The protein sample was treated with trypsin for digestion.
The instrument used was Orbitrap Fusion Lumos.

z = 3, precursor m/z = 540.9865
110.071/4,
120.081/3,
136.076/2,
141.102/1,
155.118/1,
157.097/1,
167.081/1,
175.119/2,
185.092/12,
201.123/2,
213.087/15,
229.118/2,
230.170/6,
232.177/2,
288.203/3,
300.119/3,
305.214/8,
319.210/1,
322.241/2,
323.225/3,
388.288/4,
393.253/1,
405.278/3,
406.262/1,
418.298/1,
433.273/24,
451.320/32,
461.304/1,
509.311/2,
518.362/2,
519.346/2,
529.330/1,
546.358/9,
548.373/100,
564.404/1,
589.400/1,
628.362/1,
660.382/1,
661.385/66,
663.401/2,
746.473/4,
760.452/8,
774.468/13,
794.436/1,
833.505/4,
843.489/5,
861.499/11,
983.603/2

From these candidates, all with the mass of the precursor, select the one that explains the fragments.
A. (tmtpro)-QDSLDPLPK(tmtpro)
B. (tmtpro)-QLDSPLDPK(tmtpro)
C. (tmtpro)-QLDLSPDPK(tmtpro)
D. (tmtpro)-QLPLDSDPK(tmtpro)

Candidate C. For the b and y ions, the match counts are 3 for A, 6 for B, 9 for C and 5 for D.

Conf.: confident, 99%
Assignments: 451.320 is y(1) | 548.373 is y(2) | 663.401 is y(3) | 760.452 is y(4) | 433.273 is b(1) | 546.358 is b(2) | 661.385 is b(3) | 774.468 is b(4) | 861.499 is b(5) | 529.330 is b(2)-NH3 | 843.489 is b(5)-H2O | 405.278 is a(1) | 518.362 is a(2) | 746.473 is a(4) | 833.505 is a(5) | 157.097 is internal-SP-CO | 167.081 is internal-SP-H2O | 185.092 is internal-SP | 201.123 is internal-LS | 213.087 is internal-PD | 229.118 is internal-LD | 300.119 is internal-SPD | 305.214 is cleaved tag